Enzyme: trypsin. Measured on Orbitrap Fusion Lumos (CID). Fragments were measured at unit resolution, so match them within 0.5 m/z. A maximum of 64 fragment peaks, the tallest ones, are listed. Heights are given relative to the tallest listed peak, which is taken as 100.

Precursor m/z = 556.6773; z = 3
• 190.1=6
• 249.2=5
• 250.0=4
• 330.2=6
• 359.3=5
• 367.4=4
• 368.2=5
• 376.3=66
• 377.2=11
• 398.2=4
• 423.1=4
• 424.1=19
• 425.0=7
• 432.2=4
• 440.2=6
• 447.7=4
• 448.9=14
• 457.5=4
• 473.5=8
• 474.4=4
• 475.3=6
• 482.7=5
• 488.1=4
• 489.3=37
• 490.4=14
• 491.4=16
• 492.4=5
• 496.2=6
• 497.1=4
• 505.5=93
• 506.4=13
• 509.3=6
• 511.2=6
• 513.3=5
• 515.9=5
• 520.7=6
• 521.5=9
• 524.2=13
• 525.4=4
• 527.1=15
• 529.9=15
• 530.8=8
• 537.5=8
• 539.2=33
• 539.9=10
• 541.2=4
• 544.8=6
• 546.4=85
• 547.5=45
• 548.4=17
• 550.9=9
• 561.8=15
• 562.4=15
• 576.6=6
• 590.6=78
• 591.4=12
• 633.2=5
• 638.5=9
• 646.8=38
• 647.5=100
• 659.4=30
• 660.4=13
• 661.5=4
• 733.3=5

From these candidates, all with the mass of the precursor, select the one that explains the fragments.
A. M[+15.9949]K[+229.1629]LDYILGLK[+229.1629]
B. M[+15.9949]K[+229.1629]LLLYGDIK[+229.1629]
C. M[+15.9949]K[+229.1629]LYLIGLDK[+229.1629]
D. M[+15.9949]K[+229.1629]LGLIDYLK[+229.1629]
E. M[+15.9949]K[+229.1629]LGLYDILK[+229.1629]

(A)
Matching b and y ions: 13 for A, 8 for B, 7 for C, 8 for D and 8 for E.

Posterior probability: 99%
Fragment matches:
ion	m/z
b_6++	505.5
y_3	546.4
b_8++	590.6
y_1	376.3
b_9++	646.8
y_2	489.3
y_4	659.4
b_7++	561.8
y_2 iso1	490.4
b_5++	448.9
y_4 iso1	660.4
y_1 iso1	377.2
parent-H2O+++	550.9
y_1-NH3	359.3
b_4	733.3